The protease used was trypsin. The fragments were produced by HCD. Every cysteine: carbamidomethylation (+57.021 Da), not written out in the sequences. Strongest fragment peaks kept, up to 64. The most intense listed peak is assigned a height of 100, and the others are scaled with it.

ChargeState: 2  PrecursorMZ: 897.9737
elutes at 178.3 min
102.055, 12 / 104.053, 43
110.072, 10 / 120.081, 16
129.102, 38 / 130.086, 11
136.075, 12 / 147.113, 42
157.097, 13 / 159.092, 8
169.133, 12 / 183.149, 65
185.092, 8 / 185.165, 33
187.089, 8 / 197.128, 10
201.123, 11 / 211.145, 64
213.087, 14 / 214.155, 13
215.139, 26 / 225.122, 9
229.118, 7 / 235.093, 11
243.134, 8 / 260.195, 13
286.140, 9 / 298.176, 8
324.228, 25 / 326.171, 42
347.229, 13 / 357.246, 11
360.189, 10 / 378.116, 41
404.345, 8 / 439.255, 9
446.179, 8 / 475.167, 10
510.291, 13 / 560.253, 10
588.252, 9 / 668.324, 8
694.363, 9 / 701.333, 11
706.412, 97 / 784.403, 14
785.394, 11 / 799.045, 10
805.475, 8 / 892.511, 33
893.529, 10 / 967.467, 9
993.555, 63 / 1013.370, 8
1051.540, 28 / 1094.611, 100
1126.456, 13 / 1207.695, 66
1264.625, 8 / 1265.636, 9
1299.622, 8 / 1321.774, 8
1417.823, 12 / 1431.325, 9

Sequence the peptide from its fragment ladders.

Precursor m/z = 897.9737, charge = 2+, neutral mass = 1793.933 Da.

y series (read from the C-terminus; start 19.018, water plus a proton):
y1 147.113: +128.095 = K
y2 260.195: +113.082 = L/I
y3 347.229: +87.034 = S
y4 510.291: +163.062 = Y
y6 706.412: +196.121 = a gap that fits P + V (order open)
y7 805.475: +99.063 = V
y8 892.511: +87.036 = S
y9 993.555: +101.044 = T
y10 1094.611: +101.056 = T
y11 1207.695: +113.084 = L/I
y13 1417.823: +210.128 = a gap that fits L/I + P (order open)
Last y -> MH+ (whole peptide): 377.12 = residues not identified by this step

b ions: N-terminus first, starting mass one proton (1.007):
b? 378.116: +377.109 = residues not identified by this step
b? 475.167: +97.051 = P
b? 588.252: +113.085 = L/I
b? 701.333: +113.081 = L/I

These singly charged ions give only part of the sequence: {377.109}PLLTTSV{196.121}YSLK. I and L are not distinguished.

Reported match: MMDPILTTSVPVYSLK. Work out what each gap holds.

Gap 377.109 -> MMD (377.108)
Gap 196.121 -> PV (196.121)
Peptide mass: 1793.931 Da (calculated).

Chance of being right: 99%
Annotated peaks: 104.053 is immonium M, 129.102 is y(1)-H2O, 130.086 is y(1)-NH3, 136.075 is immonium Y, 147.113 is y(1), 169.133 is int. VP-CO, 183.149 is int. PI-CO, 185.092 is int. DP-CO, 197.128 is int. VP, 201.123 is int. SL, 211.145 is int. PI, 213.087 is int. DP, 215.139 is int. LT, 235.093 is a(2), 260.195 is y(2), 324.228 is int. PIL, 326.171 is int. DPI, 347.229 is y(3), 360.189 is int. PVY, 378.116 is b(3), 439.255 is int. DPIL, 475.167 is b(4), 510.291 is y(4), 560.253 is a(5), 588.252 is b(5), 701.333 is b(6), 706.412 is y(6), 805.475 is y(7), 892.511 is y(8), 993.555 is y(9), 1094.611 is y(10), 1207.695 is y(11), 1417.823 is y(13)